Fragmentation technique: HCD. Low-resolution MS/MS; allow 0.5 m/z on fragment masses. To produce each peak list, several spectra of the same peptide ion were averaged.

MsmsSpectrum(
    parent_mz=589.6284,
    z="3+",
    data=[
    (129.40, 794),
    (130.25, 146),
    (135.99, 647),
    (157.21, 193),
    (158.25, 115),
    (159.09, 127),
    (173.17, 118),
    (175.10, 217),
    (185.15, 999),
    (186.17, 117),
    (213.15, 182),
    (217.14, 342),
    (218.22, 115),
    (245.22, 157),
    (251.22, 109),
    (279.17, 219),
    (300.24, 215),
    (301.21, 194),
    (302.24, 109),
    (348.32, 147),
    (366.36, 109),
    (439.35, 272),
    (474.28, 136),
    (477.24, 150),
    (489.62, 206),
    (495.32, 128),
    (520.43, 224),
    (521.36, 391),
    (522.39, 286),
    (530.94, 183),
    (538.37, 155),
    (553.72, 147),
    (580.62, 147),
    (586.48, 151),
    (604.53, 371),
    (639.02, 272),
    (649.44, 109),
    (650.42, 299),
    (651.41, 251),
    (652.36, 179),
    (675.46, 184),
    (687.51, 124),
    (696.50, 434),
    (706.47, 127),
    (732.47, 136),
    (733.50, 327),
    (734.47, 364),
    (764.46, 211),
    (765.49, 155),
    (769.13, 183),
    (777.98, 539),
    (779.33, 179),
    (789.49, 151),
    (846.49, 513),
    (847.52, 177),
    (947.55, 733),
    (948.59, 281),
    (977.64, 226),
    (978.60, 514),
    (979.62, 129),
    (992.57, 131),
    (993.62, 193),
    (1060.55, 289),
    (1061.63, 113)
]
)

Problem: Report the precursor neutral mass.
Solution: From (m/z − 1.00728) × 3 we get 1765.863 Da.

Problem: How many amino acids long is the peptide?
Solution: Residue count: 15.

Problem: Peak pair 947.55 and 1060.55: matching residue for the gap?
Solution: The gap is 113.00, which matches leucine or isoleucine (L/I), residue mass 113.08.

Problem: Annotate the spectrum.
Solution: 135.99 -> Imm-Y, 157.21 -> y1-H2O, 175.10 -> y1, 185.15 -> a2, 213.15 -> b2, 348.32 -> a3, 439.35 -> y3, 474.28 -> y8^2, 520.43 -> y4-H2O, 530.94 -> y9^2, 538.37 -> y4, 639.02 -> y11^2, 675.46 -> y5, 696.50 -> y12^2, 706.47 -> b13-H2O^2, 777.98 -> y13^2, 789.49 -> y6, 846.49 -> y7, 847.52 -> y7 isotope, 947.55 -> y8, 948.59 -> y8 isotope, 978.60 -> b9, 979.62 -> b9 isotope, 1060.55 -> y9, 1061.63 -> y9 isotope

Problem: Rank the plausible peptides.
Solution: VIYDSELTGNHVTYR
Estimated confidence: confident, 99%
Also possible: none close

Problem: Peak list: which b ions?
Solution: b2 and b9.

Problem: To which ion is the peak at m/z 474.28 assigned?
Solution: m/z 474.28 is y8^2: the last 8 residues (TGNHVTYR), charge 2+.

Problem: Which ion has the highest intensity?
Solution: m/z 185.15: a2, the first 2 residues (VI), charge 1+, minus CO.